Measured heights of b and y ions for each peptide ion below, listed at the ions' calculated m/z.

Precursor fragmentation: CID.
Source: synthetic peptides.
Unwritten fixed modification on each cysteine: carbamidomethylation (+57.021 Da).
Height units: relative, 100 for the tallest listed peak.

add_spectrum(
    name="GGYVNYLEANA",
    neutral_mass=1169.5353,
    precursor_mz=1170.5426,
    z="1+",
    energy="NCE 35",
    ms2={377.182: (1, "b4"), 491.225: (2, "b5"), 517.262: (5, "y5"), 654.288: (11, "b6"), 680.325: (10, "y6"), 767.372: (20, "b7"), 794.368: (12, "y7"), 893.436: (6, "y8"), 896.415: (50, "b8"), 967.452: (100, "b9"), 1056.500: (2, "y9"), 1081.495: (79, "b10")}
)

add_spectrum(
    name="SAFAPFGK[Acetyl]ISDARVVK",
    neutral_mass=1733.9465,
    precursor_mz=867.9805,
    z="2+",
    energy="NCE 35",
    ms2={306.145: (12, "b3"), 345.250: (3, "y3"), 377.182: (8, "b4"), 444.269: (6, "y8^2"), 474.235: (3, "b5"), 501.351: (4, "y4"), 524.777: (2, "b10^2"), 529.322: (2, "y9^2"), 557.833: (12, "y10^2"), 572.388: (57, "y5"), 582.290: (1, "b11^2"), 621.303: (4, "b6"), 631.367: (4, "y11^2"), 678.325: (4, "b7"), 679.893: (100, "y12^2"), 687.415: (9, "y6"), 695.859: (4, "b13^2"), 715.412: (43, "y13^2"), 745.394: (9, "b14^2"), 774.447: (27, "y7"), 788.946: (29, "y14^2"), 794.928: (17, "b15^2"), 824.464: (7, "y15^2"), 848.430: (8, "b8"), 887.531: (21, "y8"), 961.514: (8, "b9"), 1048.546: (3, "b10"), 1057.636: (8, "y9"), 1114.658: (26, "y10"), 1163.573: (19, "b11"), 1234.610: (2, "b12"), 1261.726: (10, "y11"), 1358.779: (77, "y12"), 1390.711: (4, "b13"), 1429.816: (5, "y13"), 1489.780: (7, "b14"), 1588.848: (30, "b15")}
)

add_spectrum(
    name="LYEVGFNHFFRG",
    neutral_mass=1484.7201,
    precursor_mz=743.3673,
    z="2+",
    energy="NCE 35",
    ms2={232.140: (3, "y2"), 277.155: (17, "b2"), 379.209: (16, "y3"), 389.193: (3, "y6^2"), 406.197: (23, "b3"), 462.727: (5, "y7^2"), 491.238: (17, "y8^2"), 505.266: (5, "b4"), 526.277: (31, "y4"), 540.772: (33, "y9^2"), 554.267: (1, "b9^2"), 562.287: (2, "b5"), 605.294: (32, "y10^2"), 627.801: (2, "b10^2"), 663.336: (36, "y5"), 686.825: (39, "y11^2"), 705.851: (26, "b11^2"), 709.356: (4, "b6"), 777.379: (35, "y6"), 823.398: (2, "b7"), 924.448: (28, "y7"), 960.457: (14, "b8"), 981.469: (100, "y8"), 1080.537: (37, "y9"), 1107.526: (12, "b9"), 1209.580: (25, "y10"), 1254.594: (6, "b10")}
)

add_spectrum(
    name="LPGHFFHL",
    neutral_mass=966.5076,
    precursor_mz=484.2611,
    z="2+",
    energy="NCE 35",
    ms2={211.144: (3, "b2"), 269.161: (3, "y2"), 350.682: (6, "y5^2"), 379.193: (9, "y6^2"), 405.224: (17, "b4"), 416.229: (3, "y3"), 418.714: (44, "b7^2"), 427.719: (100, "y7^2"), 552.293: (2, "b5"), 563.298: (5, "y4"), 699.361: (3, "b6"), 700.357: (4, "y5"), 757.378: (12, "y6"), 836.420: (2, "b7"), 854.431: (4, "y7")}
)

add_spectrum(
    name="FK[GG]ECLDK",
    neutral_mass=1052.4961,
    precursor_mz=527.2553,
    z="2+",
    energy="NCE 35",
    ms2={262.140: (17, "y2"), 375.224: (9, "y3"), 390.214: (32, "b2"), 396.689: (2, "b5^2"), 453.721: (21, "y6^2"), 535.254: (17, "y4"), 664.297: (100, "y5"), 679.287: (5, "b4"), 792.371: (16, "b5"), 906.435: (12, "y6"), 907.398: (25, "b6")}
)

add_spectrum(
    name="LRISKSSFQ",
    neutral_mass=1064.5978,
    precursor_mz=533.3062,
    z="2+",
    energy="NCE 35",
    ms2={270.192: (26, "b2"), 294.145: (36, "y2"), 298.656: (3, "y5^2"), 299.705: (4, "b5^2"), 342.172: (1, "y6^2"), 343.221: (5, "b6^2"), 381.177: (7, "y3"), 383.277: (14, "b3"), 386.737: (20, "b7^2"), 398.714: (4, "y7^2"), 460.272: (50, "b8^2"), 468.209: (16, "y4"), 470.309: (28, "b4"), 476.764: (12, "y8^2"), 596.304: (8, "y5"), 598.404: (62, "b5"), 683.336: (9, "y6"), 685.436: (18, "b6"), 772.468: (32, "b7"), 796.420: (26, "y7"), 919.536: (100, "b8")}
)

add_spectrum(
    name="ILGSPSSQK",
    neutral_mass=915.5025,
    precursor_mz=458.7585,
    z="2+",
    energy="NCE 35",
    ms2={227.175: (29, "b2"), 284.197: (2, "b3"), 371.229: (7, "b4"), 402.217: (5, "y8^2"), 449.235: (24, "y4"), 546.288: (17, "y5"), 633.320: (3, "y6"), 690.342: (100, "y7"), 803.426: (6, "y8")}
)